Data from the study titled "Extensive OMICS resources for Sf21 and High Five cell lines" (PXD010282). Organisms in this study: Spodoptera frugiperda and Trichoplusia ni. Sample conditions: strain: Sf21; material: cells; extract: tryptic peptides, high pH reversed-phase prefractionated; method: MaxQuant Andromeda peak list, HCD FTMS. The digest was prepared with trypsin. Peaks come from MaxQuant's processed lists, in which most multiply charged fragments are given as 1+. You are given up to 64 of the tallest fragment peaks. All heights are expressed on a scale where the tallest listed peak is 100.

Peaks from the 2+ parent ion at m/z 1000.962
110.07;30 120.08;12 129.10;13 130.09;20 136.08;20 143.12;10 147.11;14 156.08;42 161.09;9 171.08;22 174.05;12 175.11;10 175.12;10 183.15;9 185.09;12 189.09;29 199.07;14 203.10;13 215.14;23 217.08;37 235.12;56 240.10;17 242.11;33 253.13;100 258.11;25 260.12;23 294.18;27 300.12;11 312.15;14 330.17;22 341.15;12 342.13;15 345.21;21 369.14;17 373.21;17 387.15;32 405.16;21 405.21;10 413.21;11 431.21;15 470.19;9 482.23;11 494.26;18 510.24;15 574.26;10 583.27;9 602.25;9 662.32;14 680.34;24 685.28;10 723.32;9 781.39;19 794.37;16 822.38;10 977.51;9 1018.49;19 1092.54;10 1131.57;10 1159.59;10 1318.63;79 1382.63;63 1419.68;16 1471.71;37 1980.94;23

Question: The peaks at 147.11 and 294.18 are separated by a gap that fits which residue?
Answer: For a gap of 147.07, the match is phenylalanine (F), with residue mass 147.07.

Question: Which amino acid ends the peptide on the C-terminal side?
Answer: It is lysine (K).

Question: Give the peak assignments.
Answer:
  147.11 y1
  294.18 y2
  494.26 y4
  680.34 y5
  781.39 y6
  1382.63 y11
  189.09 b2
  405.16 b4
  129.10 y1-H2O
  130.09 y1-NH3
  405.21 y3-H2O
  977.51 y8-CH4SO
  1092.54 y9-CH4SO
  1318.63 y11-CH4SO
  1419.68 y12-CH4SO
  171.08 b2-H2O
  258.11 b3-H2O
  387.15 b4-H2O
  161.09 a2
  312.15 SEL-H2O internal
  330.17 SEL internal
  342.13 PED internal
  431.21 TSEL internal
  602.25 PEDM(ox)L internal
  120.08 imm. F

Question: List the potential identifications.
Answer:
1. STSELTPEDM(ox)LTWAEFK, 99%

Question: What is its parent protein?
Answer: ATP-dependent RNA helicase (LOC118277479, A0A9R0DG59, Spodoptera frugiperda), residues 177 to 193; it is shared, with other genes numbering 1.

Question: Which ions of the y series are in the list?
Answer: y1, y2, y4, y5, y6 and y11.